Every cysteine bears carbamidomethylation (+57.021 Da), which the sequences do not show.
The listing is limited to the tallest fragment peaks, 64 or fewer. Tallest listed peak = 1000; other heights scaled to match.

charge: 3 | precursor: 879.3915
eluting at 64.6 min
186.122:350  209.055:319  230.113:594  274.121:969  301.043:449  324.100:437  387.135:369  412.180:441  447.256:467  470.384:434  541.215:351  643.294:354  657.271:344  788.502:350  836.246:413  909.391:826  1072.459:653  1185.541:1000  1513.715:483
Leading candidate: LCTQYCPEANTILYSDEMGKDK
Probability: 90%
Alternatives: none in contention
Explained intensity: 69%
Bond coverage: 6 of 21
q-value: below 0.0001
Protein: 2-oxoglutarate:ferredoxin oxidoreductase, epsilon subunit (forE, A0A0K2G817)
Protein's organism: Nitrospira moscoviensis
Peak identities:
* 186.12 = int. GK
* 230.11 = int. TQ
* 274.12 = b2
* 324.10 = int. YC
* 387.14 = int. CPE
* 412.18 = int. PEAN
* 447.26 = y4
* 909.39 = y8
* 1072.46 = y9
* 1185.54 = y10
* 1513.72 = y13

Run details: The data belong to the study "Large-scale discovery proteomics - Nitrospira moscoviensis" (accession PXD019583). The sample analysed here came from Nitrospira moscoviensis. Conditions of this sample: run type: fraction series; strain: M-1; genome: NZ_CP011801.1; material: cells; medium: NOB mineral salts medium with nitrite; setting: membrane bioreactor, steady state; extract: soluble protein fraction, high pH reversed-phase fractionated; fraction: high pH fraction 8. For digestion, trypsin was used. The instrument was Q Exactive.